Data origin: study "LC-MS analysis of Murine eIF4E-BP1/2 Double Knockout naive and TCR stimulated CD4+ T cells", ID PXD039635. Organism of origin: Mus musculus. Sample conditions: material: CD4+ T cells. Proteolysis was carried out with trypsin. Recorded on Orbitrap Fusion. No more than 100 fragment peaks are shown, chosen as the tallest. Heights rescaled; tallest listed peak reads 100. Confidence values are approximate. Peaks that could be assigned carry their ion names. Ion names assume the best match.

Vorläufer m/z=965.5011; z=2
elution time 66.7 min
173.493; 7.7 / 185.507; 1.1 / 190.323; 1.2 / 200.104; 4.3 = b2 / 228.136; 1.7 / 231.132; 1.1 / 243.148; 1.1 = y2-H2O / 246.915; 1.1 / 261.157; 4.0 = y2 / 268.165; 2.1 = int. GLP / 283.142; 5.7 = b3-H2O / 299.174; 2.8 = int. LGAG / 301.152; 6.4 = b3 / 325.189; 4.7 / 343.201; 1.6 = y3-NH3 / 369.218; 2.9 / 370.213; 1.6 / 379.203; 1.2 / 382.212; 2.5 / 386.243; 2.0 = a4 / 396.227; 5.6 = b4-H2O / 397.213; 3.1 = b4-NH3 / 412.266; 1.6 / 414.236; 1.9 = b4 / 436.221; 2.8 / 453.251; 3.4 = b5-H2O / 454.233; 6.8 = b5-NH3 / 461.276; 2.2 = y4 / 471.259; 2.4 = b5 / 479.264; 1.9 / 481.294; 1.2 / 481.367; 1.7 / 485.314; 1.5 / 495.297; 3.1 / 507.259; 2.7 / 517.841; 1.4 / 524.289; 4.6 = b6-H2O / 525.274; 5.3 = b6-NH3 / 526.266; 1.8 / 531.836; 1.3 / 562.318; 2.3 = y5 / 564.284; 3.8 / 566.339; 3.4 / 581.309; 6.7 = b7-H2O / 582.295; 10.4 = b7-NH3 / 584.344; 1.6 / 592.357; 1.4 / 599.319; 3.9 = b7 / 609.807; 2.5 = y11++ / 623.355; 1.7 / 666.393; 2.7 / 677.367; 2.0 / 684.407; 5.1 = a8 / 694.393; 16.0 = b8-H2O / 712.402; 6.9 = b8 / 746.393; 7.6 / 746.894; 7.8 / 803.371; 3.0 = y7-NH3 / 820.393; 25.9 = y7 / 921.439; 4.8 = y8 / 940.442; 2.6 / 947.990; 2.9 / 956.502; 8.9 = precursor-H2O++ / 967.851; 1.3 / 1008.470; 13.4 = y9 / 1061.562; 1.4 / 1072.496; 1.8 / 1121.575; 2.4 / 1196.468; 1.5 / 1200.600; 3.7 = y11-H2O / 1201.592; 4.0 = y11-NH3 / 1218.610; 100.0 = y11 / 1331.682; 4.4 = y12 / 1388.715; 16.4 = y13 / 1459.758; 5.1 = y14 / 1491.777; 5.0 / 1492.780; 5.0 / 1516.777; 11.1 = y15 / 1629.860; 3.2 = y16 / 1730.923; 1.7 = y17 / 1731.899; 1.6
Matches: {"QATLGAGLPISTPC[+58.0055]TTVNK": 0.99}
Mods: carboxymethylation on C14
Molecular formula: C82H140N22O29S
Precursor mass error: -0.0 ppm
Explained intensity: 76%
Backbone bonds with an ion: 13 of 18
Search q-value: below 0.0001
Precursor neutral mass: 1928.988 Da
Order not shown by the fragments: Q1-A2, P9-I10, P13-C14, T16-V17, N18-K19